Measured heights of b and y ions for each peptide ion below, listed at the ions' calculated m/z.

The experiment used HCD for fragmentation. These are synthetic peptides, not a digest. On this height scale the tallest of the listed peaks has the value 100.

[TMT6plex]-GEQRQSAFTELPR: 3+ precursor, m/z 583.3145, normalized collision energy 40
(175.12 87.99) [y1],
(272.17 47.00) [y2],
(287.19 17.00) [b1],
(350.70 25.00) [b4²⁺],
(385.26 52.98) [y3],
(414.73 5.00) [b5²⁺],
(416.23 54.00) [b2],
(417.23 8.00) [y7²⁺],
(458.25 10.00) [b6²⁺],
(493.76 29.00) [b7²⁺],
(514.30 18.01) [y4],
(544.29 31.01) [b3],
(567.30 22.00) [b8²⁺],
(602.83 4.00) [y10²⁺],
(615.35 38.99) [y5],
(617.82 32.01) [b9²⁺],
(666.85 33.01) [y11²⁺],
(682.34 100.00) [b10²⁺],
(700.39 6.00) [b4],
(738.89 17.00) [b11²⁺],
(762.41 36.01) [y6],
(787.41 16.00) [b12²⁺],
(833.45 29.00) [y7],
(920.48 46.00) [y8],
(1048.54 26.00) [y9],
(1363.68 5.00) [b10]

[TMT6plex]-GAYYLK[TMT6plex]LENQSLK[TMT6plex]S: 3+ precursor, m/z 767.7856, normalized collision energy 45
(287.19 68.02) [b1],
(358.23 100.00) [b2],
(463.31 41.99) [y2],
(521.29 97.02) [b3],
(576.39 16.00) [y3],
(577.85 29.00) [b6²⁺],
(634.39 12.00) [b7²⁺],
(663.42 20.00) [y4],
(684.36 77.98) [b4],
(698.92 11.00) [b8²⁺],
(752.96 2.00) [y9²⁺],
(755.94 10.00) [b9²⁺],
(791.48 8.00) [y5],
(797.44 40.99) [b5],
(819.97 8.00) [b10²⁺],
(863.48 3.00) [b11²⁺],
(905.53 10.00) [y6],
(972.56 3.00) [y12²⁺],
(1034.57 6.00) [y7],
(1147.65 5.00) [y8],
(1154.70 5.00) [b6]

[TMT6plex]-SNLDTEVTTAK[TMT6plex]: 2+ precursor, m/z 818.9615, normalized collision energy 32
(317.20 21.00) [b1],
(376.28 50.00) [y1],
(431.25 30.00) [b2],
(447.31 29.00) [y2],
(544.33 20.00) [b3],
(548.36 31.01) [y3],
(649.41 50.00) [y4],
(659.36 100.00) [b4],
(748.48 29.00) [y5],
(760.40 17.00) [b5],
(877.52 17.00) [y6],
(889.45 54.00) [b6],
(978.57 60.99) [y7],
(988.51 35.01) [b7],
(1089.56 18.01) [b8],
(1093.59 24.00) [y8],
(1190.61 10.00) [b9],
(1206.68 10.00) [y9],
(1261.65 11.00) [b10],
(1320.72 10.00) [y10]